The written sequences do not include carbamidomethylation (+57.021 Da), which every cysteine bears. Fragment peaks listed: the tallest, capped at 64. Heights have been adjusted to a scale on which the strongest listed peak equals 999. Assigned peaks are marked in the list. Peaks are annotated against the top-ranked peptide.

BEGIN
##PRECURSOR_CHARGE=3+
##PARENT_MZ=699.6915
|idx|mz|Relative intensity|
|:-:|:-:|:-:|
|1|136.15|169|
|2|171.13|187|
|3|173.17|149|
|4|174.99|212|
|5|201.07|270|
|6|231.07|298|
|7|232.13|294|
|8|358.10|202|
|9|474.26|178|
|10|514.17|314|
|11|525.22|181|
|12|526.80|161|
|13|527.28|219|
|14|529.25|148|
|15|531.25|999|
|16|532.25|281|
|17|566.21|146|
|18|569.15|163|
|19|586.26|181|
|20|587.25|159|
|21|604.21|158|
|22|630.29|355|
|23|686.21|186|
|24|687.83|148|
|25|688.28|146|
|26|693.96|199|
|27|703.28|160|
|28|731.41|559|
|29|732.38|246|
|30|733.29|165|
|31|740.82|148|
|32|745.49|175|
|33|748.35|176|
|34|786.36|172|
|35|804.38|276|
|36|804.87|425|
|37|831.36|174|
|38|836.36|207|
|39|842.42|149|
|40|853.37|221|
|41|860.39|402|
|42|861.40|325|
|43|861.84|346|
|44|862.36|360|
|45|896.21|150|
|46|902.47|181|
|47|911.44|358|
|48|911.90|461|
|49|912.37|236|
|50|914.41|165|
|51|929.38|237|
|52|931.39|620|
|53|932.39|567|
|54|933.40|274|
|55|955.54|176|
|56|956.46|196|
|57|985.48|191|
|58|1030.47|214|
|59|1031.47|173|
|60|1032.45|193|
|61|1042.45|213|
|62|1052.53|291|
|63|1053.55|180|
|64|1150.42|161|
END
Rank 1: none found
Neutral mass: 2096.053 Da

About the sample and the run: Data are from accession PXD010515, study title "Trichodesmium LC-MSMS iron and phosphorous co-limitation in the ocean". Material from Trichodesmium erythraeum IMS101 was analysed. Proteins extracted, embedded in polyacrylamide tube gel, reduced, alkylated, trypsin digested, peptides extracted; label-free LC-MS/MS on Orbitrap Fusion. Recorded for this sample: strain: IMS101. The protease used was trypsin. MS/MS acquired on Orbitrap Fusion. Fragment tolerance: 0.5 m/z.